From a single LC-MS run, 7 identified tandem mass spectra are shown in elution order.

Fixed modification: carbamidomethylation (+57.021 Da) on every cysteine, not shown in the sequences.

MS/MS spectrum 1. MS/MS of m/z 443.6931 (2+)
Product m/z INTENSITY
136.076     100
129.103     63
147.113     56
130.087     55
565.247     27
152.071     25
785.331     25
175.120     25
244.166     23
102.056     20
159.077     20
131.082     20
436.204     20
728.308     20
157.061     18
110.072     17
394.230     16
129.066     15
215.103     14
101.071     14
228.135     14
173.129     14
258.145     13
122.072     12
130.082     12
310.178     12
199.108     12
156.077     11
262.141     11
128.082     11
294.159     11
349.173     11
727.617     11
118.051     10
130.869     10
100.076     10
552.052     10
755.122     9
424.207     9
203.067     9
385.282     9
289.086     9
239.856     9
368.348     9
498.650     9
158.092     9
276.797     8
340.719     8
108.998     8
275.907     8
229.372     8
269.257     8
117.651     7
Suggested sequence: TGYESSDK
Estimated confidence: 99%
Error: +0.1 ppm; Bonds covered: 7 of 7; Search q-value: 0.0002; Neutral mass: 885.372 Da
Peaks accounted for:
102.06  imm E
129.10  y1-H2O
130.09  y1-NH3
131.08  a2
136.08  imm Y
147.11  y1
159.08  b2
262.14  y2
349.17  y3
436.20  y4
565.25  y5
728.31  y6
785.33  y7

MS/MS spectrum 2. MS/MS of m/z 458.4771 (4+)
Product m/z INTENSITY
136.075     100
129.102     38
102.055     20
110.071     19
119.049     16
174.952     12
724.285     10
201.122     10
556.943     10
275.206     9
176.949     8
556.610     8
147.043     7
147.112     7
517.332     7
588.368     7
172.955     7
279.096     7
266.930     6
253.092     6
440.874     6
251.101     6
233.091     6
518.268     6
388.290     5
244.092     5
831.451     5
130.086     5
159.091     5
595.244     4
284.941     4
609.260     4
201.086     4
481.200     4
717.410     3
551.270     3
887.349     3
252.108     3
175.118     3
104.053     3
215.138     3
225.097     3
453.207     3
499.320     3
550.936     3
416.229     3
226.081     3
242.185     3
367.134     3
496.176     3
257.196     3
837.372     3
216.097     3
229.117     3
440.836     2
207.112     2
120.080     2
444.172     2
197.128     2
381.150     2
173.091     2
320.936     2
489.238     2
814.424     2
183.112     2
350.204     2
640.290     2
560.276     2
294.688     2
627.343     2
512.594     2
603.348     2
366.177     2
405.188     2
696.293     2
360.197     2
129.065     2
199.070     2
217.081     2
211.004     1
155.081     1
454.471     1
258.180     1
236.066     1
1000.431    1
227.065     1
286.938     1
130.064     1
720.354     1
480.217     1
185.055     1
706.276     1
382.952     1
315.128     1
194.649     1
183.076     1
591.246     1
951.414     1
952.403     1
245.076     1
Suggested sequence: YDLDHNEINEAEIKK
Estimated confidence: 99%
Error: -0.1 ppm; Bonds covered: 11 of 14; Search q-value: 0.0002; Neutral mass: 1829.879 Da
Peaks accounted for:
102.06  imm E
110.07  imm H
129.10  y1-H2O
130.09  y1-NH3
136.08  imm Y
147.11  y1
173.09  int EA-CO
183.08  int EA-H2O
194.65  y3++
201.09  int EA
201.12  int DL-CO
216.10  int NE-CO
225.10  int DH-CO
226.08  int NE-H2O
229.12  int DL
242.19  int IK
244.09  int NE
251.10  a2
252.11  int HN
253.09  int DH
257.20  y2-H2O
258.18  y2-NH3
275.21  y2
279.10  b2
294.69  y5++
315.13  int NEA
350.20  y6-H2O++
366.18  int LDH
367.13  int DHN
381.15  int HNE
388.29  y3
416.23  y7++
444.17  int NEAE
480.22  int LDHN
481.20  int DLDH
496.18  int DHNE
499.32  y4-H2O
517.33  y4
518.27  y13+++
556.61  y14+++
556.94  y14+++ iso1
588.37  y5
717.41  y6
720.35  y12++
814.42  y7-NH3
831.45  y7
887.35  b7
1000.43  b8

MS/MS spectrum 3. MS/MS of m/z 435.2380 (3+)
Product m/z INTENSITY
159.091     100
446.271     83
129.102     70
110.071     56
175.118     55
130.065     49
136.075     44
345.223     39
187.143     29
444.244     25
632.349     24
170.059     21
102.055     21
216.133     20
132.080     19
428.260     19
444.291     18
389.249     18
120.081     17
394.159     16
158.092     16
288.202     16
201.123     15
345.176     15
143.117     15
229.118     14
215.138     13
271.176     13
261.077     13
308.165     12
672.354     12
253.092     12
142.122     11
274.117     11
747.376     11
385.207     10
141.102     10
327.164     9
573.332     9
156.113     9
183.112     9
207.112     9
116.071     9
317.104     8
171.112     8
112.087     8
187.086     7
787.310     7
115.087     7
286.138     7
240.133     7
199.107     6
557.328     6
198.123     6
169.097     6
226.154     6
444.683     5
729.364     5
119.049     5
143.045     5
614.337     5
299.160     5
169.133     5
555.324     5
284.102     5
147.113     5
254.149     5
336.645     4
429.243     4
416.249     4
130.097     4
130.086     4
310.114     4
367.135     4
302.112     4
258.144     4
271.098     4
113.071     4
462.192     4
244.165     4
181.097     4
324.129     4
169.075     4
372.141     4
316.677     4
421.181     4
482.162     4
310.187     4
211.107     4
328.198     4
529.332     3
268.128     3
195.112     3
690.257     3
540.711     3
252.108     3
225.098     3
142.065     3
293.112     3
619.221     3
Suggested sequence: SKEVIDWGTIR
Estimated confidence: 99%
Error: -0.8 ppm; Bonds covered: 9 of 10; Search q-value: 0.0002; Neutral mass: 1302.692 Da
Peaks accounted for:
102.06  imm E
112.09  imm R-NH3
158.09  y1-NH3
159.09  imm W
175.12  y1
198.12  b2-H2O
199.11  b2-NH3
216.13  b2
271.18  y2-NH3
288.20  y2
308.17  y5-NH3++
316.68  y5++
327.16  b3-H2O
345.18  b3
389.25  y3
416.25  a4
428.26  y4-H2O
444.24  b4
446.27  y4
529.33  a5
557.33  b5
614.34  y5-H2O
632.35  y5
672.35  b6
729.36  y6-H2O
747.38  y6

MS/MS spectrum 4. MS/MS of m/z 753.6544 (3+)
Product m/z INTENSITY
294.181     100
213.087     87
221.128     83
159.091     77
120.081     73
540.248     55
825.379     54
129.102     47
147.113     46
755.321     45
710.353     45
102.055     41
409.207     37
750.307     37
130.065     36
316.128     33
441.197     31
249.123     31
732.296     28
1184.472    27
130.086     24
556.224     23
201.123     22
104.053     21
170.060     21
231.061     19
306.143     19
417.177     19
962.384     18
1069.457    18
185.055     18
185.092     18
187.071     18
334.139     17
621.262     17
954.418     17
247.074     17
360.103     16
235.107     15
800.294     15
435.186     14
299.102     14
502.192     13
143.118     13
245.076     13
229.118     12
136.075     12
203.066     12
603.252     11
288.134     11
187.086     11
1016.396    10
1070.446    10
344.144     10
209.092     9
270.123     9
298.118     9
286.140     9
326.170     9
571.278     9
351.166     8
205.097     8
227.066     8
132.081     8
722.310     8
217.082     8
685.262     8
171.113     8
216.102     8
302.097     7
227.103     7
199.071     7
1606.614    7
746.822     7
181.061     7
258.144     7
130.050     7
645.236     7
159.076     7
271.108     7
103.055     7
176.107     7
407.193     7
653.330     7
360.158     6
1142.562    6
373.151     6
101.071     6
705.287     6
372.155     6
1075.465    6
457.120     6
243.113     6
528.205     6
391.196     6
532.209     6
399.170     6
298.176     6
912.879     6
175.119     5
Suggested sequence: TFGEWEPDIDDEDGIMDFK
Estimated confidence: 99%
Error: +2.3 ppm; Bonds covered: 16 of 18; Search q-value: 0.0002; Neutral mass: 2257.941 Da
Peaks accounted for:
102.06  imm E
104.05  imm M
120.08  imm F
129.10  y1-H2O
130.09  y1-NH3
143.12  int GI-CO
147.11  y1
159.08  int GE-CO
159.09  imm W
171.11  int GI
185.09  int PD-CO
187.07  int GE
201.12  int DI-CO
203.07  int DD-CO
205.10  int FG
209.09  int EP-H2O
213.09  int PD
217.08  int DE-CO
221.13  a2
227.07  int DE-H2O
227.10  int EP
229.12  int DI
231.06  int DD
245.08  int DE
247.07  int MD
249.12  b2
286.14  int DGI
288.13  b3-H2O
294.18  y2
298.12  int EW-H2O
302.10  int EDG
306.14  b3
316.13  int EW
326.17  int PDI
334.14  int FGE
344.14  int DID
360.10  int DDE
360.16  int IMD
373.15  int GEW
391.20  y3-H2O
407.19  a4
409.21  y3
417.18  b4-H2O
435.19  b4
441.20  int PDID
502.19  int GEWE
528.21  int WEPD
540.25  y4
556.22  int PDIDD
603.25  b5-H2O
621.26  b5
653.33  y5
685.26  int PDIDDE
710.35  y6
722.31  a6
732.30  b6-H2O
750.31  b6
755.32  y13++
825.38  y7
912.88  y15++
954.42  y8
962.38  b8
1069.46  y9
1070.45  y18-H2O++
1075.47  b9
1184.47  y10
1606.61  b14

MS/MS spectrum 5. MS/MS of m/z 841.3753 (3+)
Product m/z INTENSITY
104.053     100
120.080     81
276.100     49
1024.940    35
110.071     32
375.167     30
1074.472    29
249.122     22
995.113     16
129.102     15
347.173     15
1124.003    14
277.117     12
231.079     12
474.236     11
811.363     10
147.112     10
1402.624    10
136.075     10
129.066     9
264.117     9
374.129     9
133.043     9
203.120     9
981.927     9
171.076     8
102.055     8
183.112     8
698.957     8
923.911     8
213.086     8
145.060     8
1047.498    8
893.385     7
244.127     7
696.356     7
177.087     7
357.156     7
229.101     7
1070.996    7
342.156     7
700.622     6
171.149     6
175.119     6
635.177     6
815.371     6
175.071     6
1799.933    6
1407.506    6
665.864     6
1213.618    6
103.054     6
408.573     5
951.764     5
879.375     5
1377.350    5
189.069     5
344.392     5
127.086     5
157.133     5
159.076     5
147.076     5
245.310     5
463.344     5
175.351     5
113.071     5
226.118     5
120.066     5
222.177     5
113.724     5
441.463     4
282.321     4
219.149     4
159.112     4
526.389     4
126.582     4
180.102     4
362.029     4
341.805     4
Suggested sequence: SGMVVSDGNCITSMDHFGHIISSA
Estimated confidence: 90%
Error: +0.2 ppm; Bonds covered: 8 of 23; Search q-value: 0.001; Neutral mass: 2521.104 Da
Peaks accounted for:
104.05  imm M
110.07  imm H
120.08  imm F
133.04  imm C(cam)
145.06  b2
147.08  int SS-CO
159.08  y2-H2O
175.07  int SS
177.09  y2
189.07  int GM
264.12  y3
276.10  b3
342.16  int HFG
347.17  a4
357.16  b4-H2O
374.13  int SDGN
375.17  b4
474.24  b5
923.91  y17++
1024.94  y19++
1074.47  y20++
1124.00  y21++
1402.62  y13

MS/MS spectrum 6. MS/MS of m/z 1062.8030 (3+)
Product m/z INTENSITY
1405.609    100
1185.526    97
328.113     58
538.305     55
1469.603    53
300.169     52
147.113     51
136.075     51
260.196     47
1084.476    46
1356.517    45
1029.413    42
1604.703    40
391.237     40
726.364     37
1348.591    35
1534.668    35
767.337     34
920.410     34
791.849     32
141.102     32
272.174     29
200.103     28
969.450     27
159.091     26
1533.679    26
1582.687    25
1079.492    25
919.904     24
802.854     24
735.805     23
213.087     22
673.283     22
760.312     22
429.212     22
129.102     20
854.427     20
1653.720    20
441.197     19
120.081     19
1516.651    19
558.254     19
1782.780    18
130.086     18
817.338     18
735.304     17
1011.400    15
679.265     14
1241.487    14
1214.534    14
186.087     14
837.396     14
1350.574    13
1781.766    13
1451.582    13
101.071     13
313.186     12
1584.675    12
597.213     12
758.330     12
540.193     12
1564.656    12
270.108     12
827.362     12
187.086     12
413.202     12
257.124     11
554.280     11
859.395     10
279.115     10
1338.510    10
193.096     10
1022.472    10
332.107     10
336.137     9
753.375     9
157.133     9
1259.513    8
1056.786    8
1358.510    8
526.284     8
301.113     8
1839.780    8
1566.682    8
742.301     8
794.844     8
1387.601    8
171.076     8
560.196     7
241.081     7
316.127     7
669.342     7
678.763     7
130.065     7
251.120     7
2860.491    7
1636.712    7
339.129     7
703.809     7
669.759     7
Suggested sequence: LWEEDSGPDPDDLLAQGYTDDQGMFMLK
Estimated confidence: 99%
Error: +0.8 ppm; Bonds covered: 24 of 27; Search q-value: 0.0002; Neutral mass: 3185.387 Da
Peaks accounted for:
101.07  imm Q
120.08  imm F
129.10  y1-H2O
130.09  y1-NH3
136.08  imm Y
147.11  y1
159.09  imm W
186.09  int QG
200.10  int AQ
213.09  int PD
251.12  int MF-CO
257.12  int AQG
260.20  y2
270.11  int GPD
272.17  a2
279.12  int MF
300.17  b2
301.11  int DQG
313.19  int LAQ
316.13  int WE
328.11  int DPD
332.11  int EDS
336.14  int GMF
391.24  y3
429.21  b3
441.20  int PDDL
538.31  y4
540.19  int PDPDD
554.28  int PDDLL
558.25  b4
560.20  int WEED
669.34  y5
673.28  b5
726.36  y6
742.30  b6-H2O
758.33  y13-H2O++
760.31  b6
767.34  y13++
802.85  y14++
817.34  b7
837.40  y7-NH3
854.43  y7
859.40  y15++
969.45  y8
1011.40  b9-H2O
1029.41  b9
1056.79  p-H2O+++
1079.49  y19++
1084.48  y9
1185.53  y10
1241.49  b11
1338.51  b12-H2O
1348.59  y11
1356.52  b12
1387.60  y12-H2O
1405.61  y12
1451.58  b13-H2O
1469.60  b13
1516.65  y13-NH3
1533.68  y13
1582.69  b14
1604.70  y14
1653.72  b15
1781.77  b16
1782.78  b16 iso1

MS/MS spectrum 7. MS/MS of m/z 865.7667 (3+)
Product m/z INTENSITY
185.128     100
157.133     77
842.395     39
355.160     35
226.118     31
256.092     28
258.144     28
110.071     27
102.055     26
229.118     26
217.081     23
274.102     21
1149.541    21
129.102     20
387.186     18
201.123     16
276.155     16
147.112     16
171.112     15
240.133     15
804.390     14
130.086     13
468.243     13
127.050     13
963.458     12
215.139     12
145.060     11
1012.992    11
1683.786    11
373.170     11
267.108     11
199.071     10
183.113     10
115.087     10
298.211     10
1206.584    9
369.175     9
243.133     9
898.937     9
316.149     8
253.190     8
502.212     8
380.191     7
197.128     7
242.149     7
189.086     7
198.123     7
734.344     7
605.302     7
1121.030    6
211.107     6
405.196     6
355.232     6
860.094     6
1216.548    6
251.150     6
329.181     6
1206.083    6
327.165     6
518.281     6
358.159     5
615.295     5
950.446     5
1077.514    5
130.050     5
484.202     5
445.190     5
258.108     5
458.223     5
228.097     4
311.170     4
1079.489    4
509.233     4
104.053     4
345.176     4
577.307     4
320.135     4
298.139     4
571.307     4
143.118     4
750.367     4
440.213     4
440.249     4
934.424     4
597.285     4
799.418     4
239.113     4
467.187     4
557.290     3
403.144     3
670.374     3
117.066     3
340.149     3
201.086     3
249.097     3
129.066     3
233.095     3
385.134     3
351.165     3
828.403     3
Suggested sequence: IAIGSEVEIPQELHEAETMLEEK
Estimated confidence: 99%
Error: -0.1 ppm; Bonds covered: 17 of 22; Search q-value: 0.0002; Neutral mass: 2594.278 Da
Peaks accounted for:
102.06  imm E
104.05  imm M
110.07  imm H
117.07  int GS-CO
127.05  int GS-H2O
129.10  y1-H2O
130.09  y1-NH3
143.12  int IG-CO
145.06  int GS
147.11  y1
157.13  a2
171.11  int IG
185.13  b2
189.09  int SE-CO
198.12  int PQ-CO
199.07  int SE-H2O
201.09  int EA
201.12  int EV-CO
211.11  int EV-H2O
215.14  int EI-CO
217.08  int SE
226.12  int PQ
229.12  int EV
233.10  int TM
239.11  int HE-CO
242.15  int AIG
243.13  int EI
249.10  int HE-H2O
251.15  int LH
256.09  int GSE-H2O
258.11  int QE
258.14  y2-H2O
267.11  int HE
274.10  int GSE
276.16  y2
298.14  int SEV-H2O
298.21  b3
316.15  int SEV
329.18  int AIGS
340.15  int EVE-H2O
355.16  int PQE
355.23  b4
358.16  int EVE
373.17  int GSEV
380.19  int ELH
387.19  y3-H2O
405.20  y3
440.21  y7++
445.19  int SEVE
467.19  int HEAE
468.24  int EIPQ
509.23  int ELHE
518.28  y4
571.31  b6
605.30  int PQELH
670.37  b7
734.34  int PQELHE
750.37  y6
799.42  b8
804.39  y21+++
842.40  y14++
860.09  p-NH3+++
898.94  y15++
950.45  y8
963.46  y16++
1012.99  y17++
1077.51  y18++
1079.49  y9
1121.03  y19++
1149.54  y20++
1206.08  y21++
1206.58  y21++ iso1
1216.55  y10
1683.79  y14

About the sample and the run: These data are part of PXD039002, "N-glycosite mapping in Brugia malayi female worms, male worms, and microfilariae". Taxon: Brugia malayi. Recorded for this sample: material: whole worms; time: adult male; treatment: PNGase F deglycosylation in 18O water; extract: total tryptic peptides (no enrichment). Digest: trypsin. The spectra were recorded on Q Exactive.